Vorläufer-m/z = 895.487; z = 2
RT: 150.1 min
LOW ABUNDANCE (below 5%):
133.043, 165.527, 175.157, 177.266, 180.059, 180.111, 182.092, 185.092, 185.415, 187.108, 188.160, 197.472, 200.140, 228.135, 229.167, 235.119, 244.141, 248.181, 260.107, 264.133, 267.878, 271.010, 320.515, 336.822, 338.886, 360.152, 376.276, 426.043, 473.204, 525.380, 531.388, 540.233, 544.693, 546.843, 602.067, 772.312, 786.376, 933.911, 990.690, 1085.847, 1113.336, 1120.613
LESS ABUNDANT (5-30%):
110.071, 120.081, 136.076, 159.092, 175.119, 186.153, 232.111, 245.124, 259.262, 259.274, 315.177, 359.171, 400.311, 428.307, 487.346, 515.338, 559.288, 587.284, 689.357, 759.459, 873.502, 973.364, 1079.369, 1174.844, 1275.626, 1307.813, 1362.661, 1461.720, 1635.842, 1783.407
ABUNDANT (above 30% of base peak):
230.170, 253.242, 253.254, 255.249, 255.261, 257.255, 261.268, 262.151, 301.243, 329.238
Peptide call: (+229.16)-VVSPFNIDQALDSR
Reliability: 99%
Modifications: a TMT 6/10/11-plex tag on the N-terminus
Theoretical neutral mass: 1788.9573 Da
Intensity explained: 46%
Backbone bonds with an ion: 8 of 13
From protein: Uncharacterized protein (MGAL_10B085626, A0A8B6GBM6)
Taxon: Mytilus galloprovincialis
Neutral mass: 1788.959 Da
Order not shown by the fragments: P4-F5, I7-D8, Q9-D12
Fragment assignments:
175.12: y1
262.15: y2
689.36: y6
1275.63: y11
1362.66: y12
1461.72: y13
329.24: b1
428.31: b2
515.34: b3
759.46: b5
873.50: b6
244.14: y2-H2O
245.12: y2-NH3
360.15: y3-NH3
786.38: y7-H2O
301.24: a1
400.31: a2
487.35: a3
359.17: internal PFN
587.28: internal PFNID
120.08: imm(F)
230.17: whole tag

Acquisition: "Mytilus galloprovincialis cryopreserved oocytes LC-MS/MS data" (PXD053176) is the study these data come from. Source organism: Mytilus galloprovincialis. Sample conditions: material: oocytes; multiplexed conditions: seawater control, DMSO 1.5 M, ethylene glycol 1.5 M, each cryoprotectant with flash freezing or monitored slow freezing; fraction: 5. The sample was digested using trypsin. Data acquired on LTQ Orbitrap Elite.